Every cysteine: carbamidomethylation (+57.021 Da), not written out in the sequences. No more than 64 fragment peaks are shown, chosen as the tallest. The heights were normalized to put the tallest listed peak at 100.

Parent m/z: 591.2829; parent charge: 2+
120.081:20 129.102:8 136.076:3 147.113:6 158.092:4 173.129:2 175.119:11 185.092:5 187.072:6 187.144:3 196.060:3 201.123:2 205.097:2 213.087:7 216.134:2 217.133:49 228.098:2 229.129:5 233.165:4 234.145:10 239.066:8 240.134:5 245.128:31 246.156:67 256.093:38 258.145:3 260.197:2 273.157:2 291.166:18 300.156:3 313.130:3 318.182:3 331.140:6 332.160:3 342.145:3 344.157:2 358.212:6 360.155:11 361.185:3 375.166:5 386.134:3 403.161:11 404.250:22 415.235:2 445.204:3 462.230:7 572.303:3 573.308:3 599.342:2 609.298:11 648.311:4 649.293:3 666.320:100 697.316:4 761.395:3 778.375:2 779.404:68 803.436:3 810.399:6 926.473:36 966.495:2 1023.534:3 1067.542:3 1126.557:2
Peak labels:
175.12 y1 +R
246.16 y2 +A
361.19 y3 +D
462.23 y4 +T
609.30 y5 +F
666.32 y6 +G
779.40 y7 +L
926.47 y8 +F
1023.53 y9 +P
256.09 b2 +(carb)-DP
403.16 b3 +F
158.09 y1-17
229.13 y2-17
344.16 y3-17
445.20 y4-17
648.31 y6-18
649.29 y6-17
761.40 y7-18
228.10 a2
375.17 a3
187.07 int. DA
205.10 int. GF
217.13 int. PF-28
245.13 int. PF
318.18 int. FLG
358.21 int. PFL
415.24 int. PFLG
120.08 F immonium
Proposed peptides:
1. (carb)-DPFLGFTDAR | 99%
PTMs: carbamylation on the N-terminus | Chemical formula: C53H76N14O17 | Intensity explained: 74% | Protein match: B-cell lymphoma/leukemia 11B (BCL11B, Q9C0K0) | Location: 724-733 | Species: Homo sapiens | Measured neutral mass: 1180.551 Da | Order taken from the database: none

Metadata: Sample from Homo sapiens. Conditions of this sample: clinical group: histologically normal; time: adult; material: CD4+ T cells; extract: basic reversed-phase peptide fractionation; method: basic reversed-phase fractionation, LTQ Orbitrap Elite; fraction: 10. Cleaved with trypsin. Fragmentation technique: HCD.